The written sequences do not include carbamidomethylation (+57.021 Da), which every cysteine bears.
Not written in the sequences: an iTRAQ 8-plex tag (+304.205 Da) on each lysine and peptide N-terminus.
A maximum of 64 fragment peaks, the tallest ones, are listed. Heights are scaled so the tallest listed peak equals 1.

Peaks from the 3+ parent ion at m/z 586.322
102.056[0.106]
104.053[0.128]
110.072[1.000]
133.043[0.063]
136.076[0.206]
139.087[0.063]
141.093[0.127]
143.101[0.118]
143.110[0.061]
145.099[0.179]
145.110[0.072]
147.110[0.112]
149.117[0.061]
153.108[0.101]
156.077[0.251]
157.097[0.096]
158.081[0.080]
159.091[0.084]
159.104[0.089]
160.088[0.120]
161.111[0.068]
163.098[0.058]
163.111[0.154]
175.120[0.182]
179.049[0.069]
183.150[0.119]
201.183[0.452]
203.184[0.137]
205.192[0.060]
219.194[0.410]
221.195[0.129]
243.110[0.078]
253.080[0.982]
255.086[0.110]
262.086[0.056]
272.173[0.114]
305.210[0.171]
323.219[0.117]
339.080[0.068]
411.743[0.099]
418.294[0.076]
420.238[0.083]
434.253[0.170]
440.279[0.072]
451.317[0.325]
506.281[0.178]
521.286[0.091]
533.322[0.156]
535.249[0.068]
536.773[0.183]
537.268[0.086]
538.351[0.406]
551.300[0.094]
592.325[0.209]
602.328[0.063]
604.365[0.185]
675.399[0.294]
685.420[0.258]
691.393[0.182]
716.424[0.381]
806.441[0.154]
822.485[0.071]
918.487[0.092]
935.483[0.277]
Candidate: EVAAMEHFSK
Confidence in the match: confident
Mods: only the fixed ones | Calculated monoisotopic mass: 1755.9439 Da | Explained intensity: 37% | Cleavages seen: 9 of 9 | Species: Penaeus vannamei
Ions assigned: 102.056: immonium E; 104.053: immonium M; 110.072: immonium H; 305.210: whole tag; 411.743: y4++; 434.253: b1+; 451.317: y1+; 533.322: b2+; 536.773: b7++; 538.351: y2+; 604.365: b3+; 675.399: b4+; 685.420: y3+; 806.441: b5+; 822.485: y4+; 935.483: b6+

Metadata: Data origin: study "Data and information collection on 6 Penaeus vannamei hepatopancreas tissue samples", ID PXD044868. The sample comes from Penaeus vannamei. Experimental condition: material: hepatopancreas; treatment: white spot syndrome virus infection; time: 12 h post infection. Proteins were subjected to digestion with trypsin. Acquisition was done on Q Exactive HF.